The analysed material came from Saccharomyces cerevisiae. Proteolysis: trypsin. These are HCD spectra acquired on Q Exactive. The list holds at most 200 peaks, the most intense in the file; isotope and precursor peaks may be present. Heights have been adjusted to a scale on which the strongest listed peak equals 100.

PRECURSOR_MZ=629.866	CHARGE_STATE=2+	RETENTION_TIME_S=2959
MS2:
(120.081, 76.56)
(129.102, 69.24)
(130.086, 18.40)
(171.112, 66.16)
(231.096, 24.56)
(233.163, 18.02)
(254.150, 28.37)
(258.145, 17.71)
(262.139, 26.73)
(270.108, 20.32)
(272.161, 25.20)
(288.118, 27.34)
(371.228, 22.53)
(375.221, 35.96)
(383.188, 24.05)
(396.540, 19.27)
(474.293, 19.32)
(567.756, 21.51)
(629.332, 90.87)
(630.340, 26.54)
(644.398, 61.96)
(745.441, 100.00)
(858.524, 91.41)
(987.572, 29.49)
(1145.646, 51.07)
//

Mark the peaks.
262.139 is y2 +DK, 375.221 is y3 +I, 474.293 is y4 +V, 644.398 is y6 +GL, 745.441 is y7 +T, 858.524 is y8 +L, 987.572 is y9 +E, 1145.646 is y11 +GT, 171.112 is b2 +IG, 272.161 is b3 +T, 129.102 is y1-H2O, 130.086 is y1-NH3, 254.150 is b3-H2O, 383.188 is b4-H2O, 231.096 is int. TE, 270.108 is int. GTE-H2O, 288.118 is int. GTE, 371.228 is int. TGLV

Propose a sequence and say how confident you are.
* IGTELTGLVIDK (near certain)

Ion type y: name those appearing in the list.
y2, y3, y4, y6, y7, y8, y9 and y11.

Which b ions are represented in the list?
b2 and b3.